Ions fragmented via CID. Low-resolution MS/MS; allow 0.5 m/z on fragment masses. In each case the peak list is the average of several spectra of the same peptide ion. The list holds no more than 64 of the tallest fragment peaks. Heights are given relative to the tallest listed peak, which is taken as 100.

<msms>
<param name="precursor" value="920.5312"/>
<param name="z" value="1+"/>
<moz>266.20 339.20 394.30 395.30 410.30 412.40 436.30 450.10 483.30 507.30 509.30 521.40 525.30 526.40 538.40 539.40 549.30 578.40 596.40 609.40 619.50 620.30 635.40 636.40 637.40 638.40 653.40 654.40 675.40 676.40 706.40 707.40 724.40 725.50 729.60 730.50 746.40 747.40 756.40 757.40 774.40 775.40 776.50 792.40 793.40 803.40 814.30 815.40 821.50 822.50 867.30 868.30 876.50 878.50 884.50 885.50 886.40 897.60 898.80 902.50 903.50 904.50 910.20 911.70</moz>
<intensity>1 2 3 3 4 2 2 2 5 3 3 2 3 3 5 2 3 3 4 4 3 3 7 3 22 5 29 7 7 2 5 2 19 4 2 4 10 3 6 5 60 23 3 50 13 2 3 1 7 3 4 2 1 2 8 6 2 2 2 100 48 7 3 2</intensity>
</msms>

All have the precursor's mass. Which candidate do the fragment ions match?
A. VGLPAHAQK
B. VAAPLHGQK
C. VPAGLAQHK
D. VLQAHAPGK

VPAGLAQHK, listed as C. Compare the matched b and y ions: 3 for A, 3 for B, 9 for C and 6 for D.

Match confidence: 99%
Peak assignments: b7 (637.40) | b7+i (638.40) | y6 (653.40) | y6+i (654.40) | y7 (724.40) | y7+i (725.50) | a8 (746.40) | b8 (774.40) | b8+i (775.40) | p-H2O (902.50)